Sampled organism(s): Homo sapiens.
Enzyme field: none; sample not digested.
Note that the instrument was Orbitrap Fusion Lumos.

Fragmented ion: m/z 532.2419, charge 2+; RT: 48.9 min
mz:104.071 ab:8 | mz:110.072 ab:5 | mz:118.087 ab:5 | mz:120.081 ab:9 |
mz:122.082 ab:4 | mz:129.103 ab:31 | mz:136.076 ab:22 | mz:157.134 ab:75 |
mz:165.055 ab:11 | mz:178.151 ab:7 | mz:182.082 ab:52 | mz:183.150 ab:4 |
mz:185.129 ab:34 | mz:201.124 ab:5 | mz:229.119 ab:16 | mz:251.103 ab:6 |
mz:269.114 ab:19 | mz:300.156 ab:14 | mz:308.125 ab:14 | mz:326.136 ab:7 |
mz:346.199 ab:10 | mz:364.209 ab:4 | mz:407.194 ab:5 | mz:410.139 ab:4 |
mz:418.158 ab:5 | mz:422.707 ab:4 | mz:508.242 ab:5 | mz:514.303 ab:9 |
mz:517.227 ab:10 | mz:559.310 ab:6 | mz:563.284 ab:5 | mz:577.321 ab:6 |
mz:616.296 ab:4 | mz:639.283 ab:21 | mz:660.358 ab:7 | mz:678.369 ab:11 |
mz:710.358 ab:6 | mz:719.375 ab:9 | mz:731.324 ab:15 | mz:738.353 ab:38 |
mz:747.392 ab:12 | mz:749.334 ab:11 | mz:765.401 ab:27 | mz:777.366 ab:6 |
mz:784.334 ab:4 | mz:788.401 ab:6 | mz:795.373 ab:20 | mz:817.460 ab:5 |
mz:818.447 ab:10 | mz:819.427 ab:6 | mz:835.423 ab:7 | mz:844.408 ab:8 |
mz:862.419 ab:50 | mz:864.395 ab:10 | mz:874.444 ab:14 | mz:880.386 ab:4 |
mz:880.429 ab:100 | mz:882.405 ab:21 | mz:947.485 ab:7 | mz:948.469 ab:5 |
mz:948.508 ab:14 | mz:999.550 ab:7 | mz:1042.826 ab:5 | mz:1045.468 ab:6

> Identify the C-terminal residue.
Tyrosine, written Y.

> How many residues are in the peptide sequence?
9 residues.

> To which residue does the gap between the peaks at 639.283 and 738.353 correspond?
Spacing 99.070 -> valine (V), residue mass 99.068.

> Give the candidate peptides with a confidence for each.
1) KTDYMVGSY | 0.99

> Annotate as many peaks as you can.
136.08: immonium Y
182.08: y1
251.10: y2-H2O
269.11: y2
308.13: y3-H2O
326.14: y3
407.19: y4-H2O
410.14: internal DYM
508.24: b4
639.28: b5
710.36: a6
738.35: b6
777.37: b7-H2O
795.37: b7
864.40: b8-H2O
882.41: b8

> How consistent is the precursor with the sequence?
By calculation the m/z is 532.2419, which means an error of 0.0 ppm.